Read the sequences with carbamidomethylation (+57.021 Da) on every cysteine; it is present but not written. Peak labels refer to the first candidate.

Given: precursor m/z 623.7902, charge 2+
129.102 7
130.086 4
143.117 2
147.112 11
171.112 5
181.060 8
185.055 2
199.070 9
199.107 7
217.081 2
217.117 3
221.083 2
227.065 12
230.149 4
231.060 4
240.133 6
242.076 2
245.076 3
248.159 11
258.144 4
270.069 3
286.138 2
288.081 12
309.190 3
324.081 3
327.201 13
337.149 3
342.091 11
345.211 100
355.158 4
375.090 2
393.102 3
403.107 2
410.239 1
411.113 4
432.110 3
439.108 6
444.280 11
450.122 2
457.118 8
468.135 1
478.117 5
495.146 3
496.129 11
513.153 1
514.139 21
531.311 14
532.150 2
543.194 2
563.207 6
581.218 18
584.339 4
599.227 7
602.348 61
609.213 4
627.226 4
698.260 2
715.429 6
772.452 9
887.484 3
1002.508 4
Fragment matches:
345.21  y3
602.35  y6
514.14  b5-H2O
531.31  y5
327.20  y3-H2O
227.07  b2-H2O
288.08  internal DDG
147.11  y1
342.09  b3-H2O
444.28  y4
248.16  y2
772.45  y8
457.12  b4-H2O
199.11  internal PT
129.10  y1-H2O
240.13  internal ASV-H2O
715.43  y7
171.11  internal GI
584.34  y6-H2O
627.23  b6-H2O
231.06  internal DD
258.14  internal ASV
1002.51  y10
130.09  y1-NH3
230.15  y2-H2O
887.48  y9
245.08  b2
217.08  a2
403.11  internal DDDG
532.15  b5
286.14  internal DGI
143.12  internal GI-CO
698.26  b7-H2O
Candidates:
  EDDDGIASVPTK | firm, 99%
Modifications: none; Calculated monoisotopic mass: 1245.5725 Da; Matched intensity: 75%; Bond coverage: 10 of 11; Protein's organism: Homo sapiens; Observed mass: 1245.566 Da

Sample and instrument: The origin of the sample is Homo sapiens. Fragmentation used: HCD.